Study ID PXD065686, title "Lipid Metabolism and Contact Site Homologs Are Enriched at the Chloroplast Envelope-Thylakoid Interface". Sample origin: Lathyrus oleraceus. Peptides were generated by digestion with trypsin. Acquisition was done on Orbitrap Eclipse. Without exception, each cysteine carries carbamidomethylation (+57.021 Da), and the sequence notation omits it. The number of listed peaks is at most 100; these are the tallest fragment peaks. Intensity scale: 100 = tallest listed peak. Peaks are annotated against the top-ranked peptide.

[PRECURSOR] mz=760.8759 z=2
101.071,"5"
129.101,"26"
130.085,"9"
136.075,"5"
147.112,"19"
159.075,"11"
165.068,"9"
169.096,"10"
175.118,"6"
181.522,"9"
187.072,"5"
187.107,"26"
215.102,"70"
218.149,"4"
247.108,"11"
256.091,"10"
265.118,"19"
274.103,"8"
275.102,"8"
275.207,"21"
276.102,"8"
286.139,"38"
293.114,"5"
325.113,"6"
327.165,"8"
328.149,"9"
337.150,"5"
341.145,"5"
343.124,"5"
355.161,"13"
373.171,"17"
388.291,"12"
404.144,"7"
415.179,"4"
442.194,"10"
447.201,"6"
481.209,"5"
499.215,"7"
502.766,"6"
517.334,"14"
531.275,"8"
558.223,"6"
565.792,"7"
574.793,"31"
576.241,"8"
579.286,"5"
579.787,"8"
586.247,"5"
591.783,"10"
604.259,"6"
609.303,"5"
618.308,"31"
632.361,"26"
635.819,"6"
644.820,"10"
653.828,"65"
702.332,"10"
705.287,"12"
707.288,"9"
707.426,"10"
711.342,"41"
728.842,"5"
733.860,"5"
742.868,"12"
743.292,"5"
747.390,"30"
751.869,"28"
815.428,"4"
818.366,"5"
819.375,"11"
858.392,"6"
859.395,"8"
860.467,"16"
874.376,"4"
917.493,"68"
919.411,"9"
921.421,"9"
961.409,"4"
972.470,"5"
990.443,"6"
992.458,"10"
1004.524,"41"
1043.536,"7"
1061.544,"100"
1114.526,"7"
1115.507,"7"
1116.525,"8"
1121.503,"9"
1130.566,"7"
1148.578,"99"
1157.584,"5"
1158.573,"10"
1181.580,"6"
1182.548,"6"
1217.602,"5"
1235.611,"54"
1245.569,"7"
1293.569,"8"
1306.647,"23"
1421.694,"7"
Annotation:
147.11	y(1)
275.21	y(2)
388.29	y(3)
517.33	y(4)
632.36	y(5)
747.39	y(6)
860.47	y(7)
917.49	y(8)
1004.52	y(9)
502.77	y(9)++
1061.54	y(10)
531.28	y(10)++
1148.58	y(11)
574.79	y(11)++
1235.61	y(12)
618.31	y(12)++
1306.65	y(13)
653.83	y(13)++
711.34	y(14)++
215.10	b(2)
286.14	b(3)
373.17	b(4)
604.26	b(7)
129.10	y(1)-H2O
130.09	y(1)-NH3
1043.54	y(10)-H2O
1130.57	y(11)-H2O
565.79	y(11)-H2O++
1217.60	y(12)-H2O
609.30	y(12)-H2O++
644.82	y(13)-H2O++
702.33	y(14)-H2O++
355.16	b(4)-H2O
442.19	b(5)-H2O
499.22	b(6)-H2O
586.25	b(7)-H2O
187.11	a(2)
751.87	precursor-H2O++
159.08	internal AS
187.07	internal DA
256.09	internal DAS-H2O
274.10	internal DAS
Suggested sequence: VDASSGSGLDDELKK 0.99
Modifications: none
Formula: C62H105N17O27
Bonds covered: 14 of 14
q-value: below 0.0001
Residues the ladder does not order: none